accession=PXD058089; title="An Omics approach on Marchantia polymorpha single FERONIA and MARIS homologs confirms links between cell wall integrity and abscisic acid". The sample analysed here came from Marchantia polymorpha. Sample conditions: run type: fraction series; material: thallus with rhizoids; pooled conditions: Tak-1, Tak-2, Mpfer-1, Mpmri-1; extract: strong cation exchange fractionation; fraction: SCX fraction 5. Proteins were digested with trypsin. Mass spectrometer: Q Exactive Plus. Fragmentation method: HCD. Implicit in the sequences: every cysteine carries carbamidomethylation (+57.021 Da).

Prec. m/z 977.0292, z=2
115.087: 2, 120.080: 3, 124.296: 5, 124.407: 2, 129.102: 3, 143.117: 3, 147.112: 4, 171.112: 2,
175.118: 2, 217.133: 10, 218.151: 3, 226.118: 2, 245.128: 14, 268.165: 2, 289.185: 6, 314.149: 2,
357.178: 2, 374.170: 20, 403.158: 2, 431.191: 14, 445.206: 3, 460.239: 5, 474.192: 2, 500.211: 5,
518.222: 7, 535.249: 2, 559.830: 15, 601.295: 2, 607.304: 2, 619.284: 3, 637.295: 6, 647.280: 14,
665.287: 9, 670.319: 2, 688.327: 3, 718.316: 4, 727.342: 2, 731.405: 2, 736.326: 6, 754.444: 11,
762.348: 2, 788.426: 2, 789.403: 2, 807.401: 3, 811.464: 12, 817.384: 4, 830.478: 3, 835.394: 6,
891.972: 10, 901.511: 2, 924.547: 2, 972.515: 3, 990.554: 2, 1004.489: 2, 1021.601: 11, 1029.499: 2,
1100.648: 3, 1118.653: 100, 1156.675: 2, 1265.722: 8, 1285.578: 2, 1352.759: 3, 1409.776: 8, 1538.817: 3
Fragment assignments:
147.11  y1
218.15  y2
289.19  y3
754.44  y8
811.46  y9
924.55  y10
1021.60  y11
1118.65  y12
559.83  y12(2+)
1265.72  y13
1352.76  y14
1409.78  y15
1538.82  y16
891.97  y18(2+)
171.11  b2
268.17  b3
601.30  b6
688.33  b7
835.39  b8
1029.50  b10
129.10  y1-18
1100.65  y12-18
670.32  b7-18
817.38  b8-18
143.12  a2
807.40  a8
217.13  int(PF-28)
245.13  int(PF)
374.17  int(PFE)
431.19  int(PFEG)
518.22  int(PFEGS)
665.29  int(PFEGSF)
120.08  imm. F
Rank 1: AVPFEGSFPPLGPPTAVAAK
Conf.: 0.99
Also possible: none
Theoretical neutral mass: 1952.0407 Da | Precursor error: +1.6 ppm | Matched intensity: 76% | Bonds covered: 14 of 19 | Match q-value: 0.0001 | Source protein: Uncharacterized protein (AXG93_399s1250, A0A176WL04) | Position in protein: 751-770 | Protein's organism: Marchantia polymorpha | Precursor neutral mass: 1952.044 Da | Residues whose order the peaks leave open: A1-V2, P13-V17